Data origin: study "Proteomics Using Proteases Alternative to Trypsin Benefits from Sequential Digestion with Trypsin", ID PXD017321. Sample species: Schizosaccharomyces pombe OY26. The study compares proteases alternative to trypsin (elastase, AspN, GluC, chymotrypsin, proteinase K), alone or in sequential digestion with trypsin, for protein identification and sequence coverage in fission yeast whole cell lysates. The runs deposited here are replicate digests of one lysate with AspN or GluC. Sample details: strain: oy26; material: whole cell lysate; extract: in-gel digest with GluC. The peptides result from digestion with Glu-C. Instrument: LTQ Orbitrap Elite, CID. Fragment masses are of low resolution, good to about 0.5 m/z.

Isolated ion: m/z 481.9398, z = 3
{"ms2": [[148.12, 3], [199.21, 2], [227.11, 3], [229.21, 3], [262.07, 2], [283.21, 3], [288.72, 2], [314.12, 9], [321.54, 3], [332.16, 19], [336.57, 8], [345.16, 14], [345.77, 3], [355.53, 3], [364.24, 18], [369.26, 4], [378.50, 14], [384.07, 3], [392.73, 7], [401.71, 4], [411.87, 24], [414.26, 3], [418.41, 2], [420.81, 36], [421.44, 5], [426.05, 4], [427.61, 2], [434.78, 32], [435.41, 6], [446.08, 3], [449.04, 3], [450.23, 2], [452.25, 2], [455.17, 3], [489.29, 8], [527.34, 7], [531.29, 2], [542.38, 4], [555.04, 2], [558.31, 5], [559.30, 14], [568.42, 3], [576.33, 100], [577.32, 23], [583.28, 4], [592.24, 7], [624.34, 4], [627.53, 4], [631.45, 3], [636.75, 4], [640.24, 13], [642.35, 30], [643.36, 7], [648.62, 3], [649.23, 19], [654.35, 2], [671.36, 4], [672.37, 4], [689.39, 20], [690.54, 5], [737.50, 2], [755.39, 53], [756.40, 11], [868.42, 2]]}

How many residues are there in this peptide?
The peptide has 13 residues.

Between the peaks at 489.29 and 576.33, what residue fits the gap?
With a residue mass of 87.03, serine (S) matches the gap of 87.04.

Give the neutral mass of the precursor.
A neutral mass of 1442.798 Da follows from (m/z − 1.00728) × 3.

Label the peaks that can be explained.
y1 +E = 148.12 | y2 +N = 262.07 | y4 +KV = 489.29 | y5 +S = 576.33 | y6 +L = 689.39 | y6++ = 345.16 | y7++ +L = 401.71 | b4 = 414.26 | b5 +L = 527.34 | b6 +D = 642.35 | b7 +L = 755.39 | b7++ = 378.50 | b8++ +L = 434.78 | b10++ +SK = 542.38 | b12++ +VN = 649.23 | y5-H2O = 558.31 | y5-NH3 = 559.30 | b6-H2O = 624.34 | y5 isotope = 577.32 | b6 isotope = 643.36 | y6 isotope = 690.54 | b7 isotope = 756.40

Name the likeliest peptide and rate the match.
GDKILDLLSKVNE
Confidence: 99%